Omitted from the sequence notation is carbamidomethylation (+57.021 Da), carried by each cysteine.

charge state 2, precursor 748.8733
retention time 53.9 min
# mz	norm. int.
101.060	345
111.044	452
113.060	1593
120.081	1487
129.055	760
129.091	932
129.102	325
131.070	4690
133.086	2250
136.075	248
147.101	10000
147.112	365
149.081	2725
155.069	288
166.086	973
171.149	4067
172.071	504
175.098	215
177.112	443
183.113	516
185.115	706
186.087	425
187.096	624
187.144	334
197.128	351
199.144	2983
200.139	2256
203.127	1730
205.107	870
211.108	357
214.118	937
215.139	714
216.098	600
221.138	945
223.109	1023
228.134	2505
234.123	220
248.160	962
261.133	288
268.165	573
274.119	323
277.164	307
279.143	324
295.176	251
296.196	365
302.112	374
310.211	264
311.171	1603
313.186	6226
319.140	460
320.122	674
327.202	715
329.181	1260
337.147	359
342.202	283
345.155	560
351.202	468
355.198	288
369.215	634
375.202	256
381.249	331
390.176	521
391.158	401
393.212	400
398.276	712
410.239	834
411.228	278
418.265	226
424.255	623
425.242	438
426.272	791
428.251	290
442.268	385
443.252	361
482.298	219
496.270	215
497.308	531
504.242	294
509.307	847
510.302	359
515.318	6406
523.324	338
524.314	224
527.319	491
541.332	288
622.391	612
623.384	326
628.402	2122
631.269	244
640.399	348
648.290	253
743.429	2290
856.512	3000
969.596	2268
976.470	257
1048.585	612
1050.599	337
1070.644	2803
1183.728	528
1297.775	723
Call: INFGDTLSQIANGF
Match confidence: 0.90
Runners-up: none in contention
Molecular formula: C67H101N17O22
Precursor error: +0.9 ppm
Matched intensity: 12%
Bonds covered: 6 of 13
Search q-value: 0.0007
Cleavage: one end was not made by the enzyme
Order not shown by the fragments: I1-N2, G4-Q9, I10-A11
Peak annotations: y1 at 166.086; y2 at 223.109; y3 at 337.147; b2 at 228.134; b3 at 375.202; b9 at 976.470; y3-H2O at 319.140; y3-NH3 at 320.122; y4-H2O at 390.176; y4-NH3 at 391.158; y5-NH3 at 504.242; b2-NH3 at 211.108; b6-NH3 at 631.269; a2 at 200.139; immonium F at 120.081

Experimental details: The sample was prepared from Arabidopsis thaliana. Sample details: material: anthers; time: flower stage 12-15; genotype: QQS overexpression (35S:QQS-GFP); extract: anti-GFP immunoprecipitation. The protease here was trypsin. The instrument in this experiment was LTQ; ions were fragmented by HCD.